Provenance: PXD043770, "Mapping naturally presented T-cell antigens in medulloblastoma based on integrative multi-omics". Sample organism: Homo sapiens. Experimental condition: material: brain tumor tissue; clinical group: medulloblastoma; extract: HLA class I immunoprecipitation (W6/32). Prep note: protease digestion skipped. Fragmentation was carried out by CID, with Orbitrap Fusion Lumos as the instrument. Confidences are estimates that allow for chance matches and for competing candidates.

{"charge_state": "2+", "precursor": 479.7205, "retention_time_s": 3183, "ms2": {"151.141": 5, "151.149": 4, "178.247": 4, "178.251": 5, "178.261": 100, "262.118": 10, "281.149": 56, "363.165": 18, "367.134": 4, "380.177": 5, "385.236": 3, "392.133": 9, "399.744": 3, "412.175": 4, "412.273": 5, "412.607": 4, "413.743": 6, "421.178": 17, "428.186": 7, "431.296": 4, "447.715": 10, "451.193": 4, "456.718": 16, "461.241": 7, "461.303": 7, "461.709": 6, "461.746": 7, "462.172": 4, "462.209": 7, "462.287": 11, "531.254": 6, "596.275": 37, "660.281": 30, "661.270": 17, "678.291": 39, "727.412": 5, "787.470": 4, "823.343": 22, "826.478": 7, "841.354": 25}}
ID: FNTPAM(ox)YV
Match probability: 99%
Could also be: none found
Monoisotopic mass: 957.4266 Da
Observed mass: 957.426 Da
Peak assignments: 262.118 b2, 281.149 y2, 363.165 b3, 428.186 y3, 531.254 b5, 596.275 y5, 660.281 b6-H2O, 661.270 b6-NH3, 678.291 b6, 823.343 b7-H2O, 841.354 b7